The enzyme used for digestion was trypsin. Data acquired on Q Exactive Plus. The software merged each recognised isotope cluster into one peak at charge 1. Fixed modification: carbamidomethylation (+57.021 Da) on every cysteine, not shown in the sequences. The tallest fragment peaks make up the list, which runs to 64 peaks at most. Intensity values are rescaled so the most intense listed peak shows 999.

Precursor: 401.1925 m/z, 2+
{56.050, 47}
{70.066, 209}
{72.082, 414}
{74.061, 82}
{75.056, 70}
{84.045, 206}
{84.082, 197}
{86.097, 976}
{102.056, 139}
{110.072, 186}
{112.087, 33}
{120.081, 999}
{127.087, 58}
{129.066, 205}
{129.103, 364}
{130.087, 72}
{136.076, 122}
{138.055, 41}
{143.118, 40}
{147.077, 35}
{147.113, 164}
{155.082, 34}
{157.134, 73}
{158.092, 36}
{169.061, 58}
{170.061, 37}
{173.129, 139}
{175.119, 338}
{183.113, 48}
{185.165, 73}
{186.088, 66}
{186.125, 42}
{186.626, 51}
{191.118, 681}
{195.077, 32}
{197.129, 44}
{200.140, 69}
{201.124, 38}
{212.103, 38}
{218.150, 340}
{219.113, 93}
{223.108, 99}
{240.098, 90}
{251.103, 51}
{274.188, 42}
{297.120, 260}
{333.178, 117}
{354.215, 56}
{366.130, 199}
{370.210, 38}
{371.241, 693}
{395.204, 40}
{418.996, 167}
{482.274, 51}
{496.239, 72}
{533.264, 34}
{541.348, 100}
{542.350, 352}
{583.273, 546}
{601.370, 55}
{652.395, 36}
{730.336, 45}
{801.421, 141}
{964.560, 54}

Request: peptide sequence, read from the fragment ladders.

Precursor (2+) at m/z 401.1925: neutral mass 800.370 Da.

y series from the C-terminal end, starting value H2O + H+ (19.018):
y1 147.113: +128.095 = K
y2 218.150: +71.037 = A
y3 333.178: +115.028 = D
y4 496.239: +163.061 = Y
y5 583.273: +87.034 = S
y6 730.336: +147.063 = F
MH+ - last y ion: 71.04 = A

The assignment is AFSYDAK, and calculation gives its mass as 800.370 Da.

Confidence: 99%
Matched peaks: 147.11 y1+; 218.15 y2+; 333.18 y3+; 496.24 y4+; 583.27 y5+; 730.34 y6+; 219.11 b2+; 129.10 y1-H2O+; 130.09 y1-NH3+; 200.14 y2-H2O+; 201.12 y2-NH3+; 191.12 a2+; 366.13 int SYD; 84.08 Imm-K-NH3; 120.08 Imm-F; 136.08 Imm-Y